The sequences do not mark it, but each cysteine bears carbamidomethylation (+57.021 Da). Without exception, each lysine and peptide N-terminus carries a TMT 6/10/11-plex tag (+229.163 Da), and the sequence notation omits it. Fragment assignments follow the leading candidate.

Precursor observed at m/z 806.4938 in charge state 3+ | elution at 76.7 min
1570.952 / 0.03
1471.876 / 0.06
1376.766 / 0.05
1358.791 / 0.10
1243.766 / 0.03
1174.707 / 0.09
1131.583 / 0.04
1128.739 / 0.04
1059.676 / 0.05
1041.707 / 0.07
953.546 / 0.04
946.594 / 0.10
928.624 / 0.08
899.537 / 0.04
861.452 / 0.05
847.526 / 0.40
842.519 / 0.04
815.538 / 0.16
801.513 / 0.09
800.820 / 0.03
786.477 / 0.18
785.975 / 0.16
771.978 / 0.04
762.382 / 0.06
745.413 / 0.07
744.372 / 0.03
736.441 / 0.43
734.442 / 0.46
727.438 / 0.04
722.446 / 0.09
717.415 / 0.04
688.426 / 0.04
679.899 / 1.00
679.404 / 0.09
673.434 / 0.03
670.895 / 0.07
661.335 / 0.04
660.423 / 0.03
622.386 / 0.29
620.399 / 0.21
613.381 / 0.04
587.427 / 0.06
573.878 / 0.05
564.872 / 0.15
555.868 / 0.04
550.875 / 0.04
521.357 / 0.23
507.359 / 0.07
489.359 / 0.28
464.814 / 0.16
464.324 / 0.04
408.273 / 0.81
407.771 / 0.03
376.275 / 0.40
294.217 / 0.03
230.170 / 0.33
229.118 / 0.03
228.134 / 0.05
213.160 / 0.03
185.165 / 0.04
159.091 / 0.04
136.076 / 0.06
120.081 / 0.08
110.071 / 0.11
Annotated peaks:
- 376.275: y1 +K
- 489.359: y2 +L
- 620.399: y3 +M
- 734.442: y4 +N
- 847.526: y5 +I
- 946.594: y6 +V
- 1059.676: y7 +L
- 1174.707: y8 +D
- 1376.766: y10 +SN(deam)
- 587.427: b1 +K
- 294.217: b1++
- 815.538: b3 +LD
- 408.273: b3++
- 928.624: b4 +I
- 464.814: b4++
- 1041.707: b5 +L
- 521.357: b5++
- 1128.739: b6 +S
- 564.872: b6++
- 1243.766: b7 +N(deam)
- 622.386: b7++
- 1358.791: b8 +D
- 679.899: b8++
- 1471.876: b9 +L
- 736.441: b9++
- 1570.952: b10 +V
- 785.975: b10++
- 842.519: b11++ +I
- 899.537: b12++ +N
- 717.415: y4-NH3
- 555.868: b6-H2O++
- 613.381: b7-H2O++
- 670.895: b8-H2O++
- 727.438: b9-H2O++
- 800.820: parent-NH3+++
- 185.165: internal LV-CO
- 213.160: internal LV
- 228.134: internal IN
- 229.118: internal LD
- 230.170: tag ion
- 786.477: b10++ isotope
Proposed sequence: KLDILSN(deam)DLVINMLK, 99%
Mods: deamidation on N7; Molecular formula: C101[13C]12H196N21[15N]3O30S; Calculated mass: 2416.4584 Da; Precursor error: +0.5 ppm; Explained intensity: 85%; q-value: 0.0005

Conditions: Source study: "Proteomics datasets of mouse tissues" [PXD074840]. The sample derives from Mus musculus. Sample details: strain: C57BL/6N; sex: male and female mixed in TMT set. Peptides were produced with trypsin as the protease. Acquisition details: instrument Orbitrap Exploris 240, fragmentation HCD.